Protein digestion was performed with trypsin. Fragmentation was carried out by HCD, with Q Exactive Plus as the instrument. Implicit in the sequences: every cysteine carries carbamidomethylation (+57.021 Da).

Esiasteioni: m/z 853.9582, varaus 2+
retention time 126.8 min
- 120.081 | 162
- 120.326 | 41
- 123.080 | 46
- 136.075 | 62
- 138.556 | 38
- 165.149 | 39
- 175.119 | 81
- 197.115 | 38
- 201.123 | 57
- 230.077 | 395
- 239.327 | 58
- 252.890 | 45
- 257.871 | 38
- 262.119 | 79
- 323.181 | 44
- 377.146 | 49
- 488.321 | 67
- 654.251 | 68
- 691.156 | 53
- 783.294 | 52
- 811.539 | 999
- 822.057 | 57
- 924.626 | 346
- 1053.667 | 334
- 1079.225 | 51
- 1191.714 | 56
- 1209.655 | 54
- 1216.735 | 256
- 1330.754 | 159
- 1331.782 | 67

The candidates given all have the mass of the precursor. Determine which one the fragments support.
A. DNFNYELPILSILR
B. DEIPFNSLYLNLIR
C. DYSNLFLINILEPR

Best fit: A

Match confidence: very high
Peak identities:
- 120.081: Imm-F
- 136.075: Imm-Y
- 175.119: y(1)
- 201.123: int LS
- 230.077: b(2)
- 262.119: int NF
- 377.146: b(3)
- 488.321: y(4)
- 654.251: b(5)
- 783.294: b(6)
- 811.539: y(7)
- 924.626: y(8)
- 1053.667: y(9)
- 1216.735: y(10)